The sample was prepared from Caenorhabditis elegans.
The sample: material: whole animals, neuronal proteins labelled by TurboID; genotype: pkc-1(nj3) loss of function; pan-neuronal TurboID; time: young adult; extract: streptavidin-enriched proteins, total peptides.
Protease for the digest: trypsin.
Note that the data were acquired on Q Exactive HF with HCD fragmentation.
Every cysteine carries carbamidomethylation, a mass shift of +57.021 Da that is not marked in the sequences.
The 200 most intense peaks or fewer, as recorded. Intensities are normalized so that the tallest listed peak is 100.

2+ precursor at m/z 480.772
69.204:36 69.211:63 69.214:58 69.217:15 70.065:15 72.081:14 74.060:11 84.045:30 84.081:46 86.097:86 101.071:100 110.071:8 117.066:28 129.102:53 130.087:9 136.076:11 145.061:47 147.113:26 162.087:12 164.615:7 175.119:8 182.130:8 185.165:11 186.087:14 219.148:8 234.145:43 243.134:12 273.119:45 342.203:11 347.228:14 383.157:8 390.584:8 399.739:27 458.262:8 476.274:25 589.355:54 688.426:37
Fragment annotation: [(147.11, "y(1) +K"), (234.15, "y(2) +S"), (347.23, "y(3) +I"), (476.27, "y(4) +E"), (589.36, "y(5) +L"), (688.43, "y(6) +V"), (145.06, "b(2) +SG"), (273.12, "b(3) +Q"), (129.10, "y(1)-H2O"), (130.09, "y(1)-NH3"), (458.26, "y(4)-H2O"), (399.74, "y(7)-H2O(2+)"), (117.07, "a(2)"), (186.09, "GQ internal"), (243.13, "LE internal"), (342.20, "VLE internal"), (72.08, "V immonium"), (84.05, "E-H2O immonium"), (84.08, "K-NH3 immonium"), (86.10, "L/I immonium"), (101.07, "Q immonium")]
ID: SGQVLEISK [99%]
Modified residues: none
Matched intensity: 72%
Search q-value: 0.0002
Source protein: V-type proton ATPase subunit B 1 (vha-12, Q19626)